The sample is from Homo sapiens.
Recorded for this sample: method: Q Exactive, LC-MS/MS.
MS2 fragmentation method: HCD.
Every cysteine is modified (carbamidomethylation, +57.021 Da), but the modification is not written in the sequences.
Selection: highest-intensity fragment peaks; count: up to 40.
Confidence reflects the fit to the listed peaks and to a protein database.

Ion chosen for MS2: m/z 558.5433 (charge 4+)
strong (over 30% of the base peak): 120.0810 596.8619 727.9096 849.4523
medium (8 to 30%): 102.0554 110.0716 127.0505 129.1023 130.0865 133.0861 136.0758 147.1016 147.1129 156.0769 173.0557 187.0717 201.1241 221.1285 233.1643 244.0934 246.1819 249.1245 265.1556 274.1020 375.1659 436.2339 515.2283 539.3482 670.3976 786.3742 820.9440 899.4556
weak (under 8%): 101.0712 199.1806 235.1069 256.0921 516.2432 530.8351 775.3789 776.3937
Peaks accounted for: 101.0712 -> Q immonium, 102.0554 -> E immonium, 110.0716 -> H immonium, 120.0810 -> F immonium, 129.1023 -> y(1)-H2O, 130.0865 -> y(1)-NH3, 147.1129 -> y(1), 173.0557 -> b(2), 187.0717 -> internal GE, 221.1285 -> internal TF-CO, 244.0934 -> internal DQ, 246.1819 -> y(2), 249.1245 -> internal TF, 256.0921 -> b(3)-H2O, 274.1020 -> b(3), 516.2432 -> b(5)-H2O, 530.8351 -> y(9)-NH3++, 539.3482 -> y(9)++, 596.8619 -> y(10)++, 670.3976 -> y(11)++, 727.9096 -> y(12)++, 820.9440 -> y(14)++, 849.4523 -> y(15)++
Assignment: GDTFLGGEDFDQALLRHIVK (prob. 99%)
Calculated mass: 2230.1382 Da
Explained intensity: 70%
Bond coverage: 10 of 19
Protein: Stress-70 protein, mitochondrial (HSPA9, P38646)
Species: Homo sapiens
Stretches of unproven order: G1-D2, F4-L5, G7-E8, Q12-I18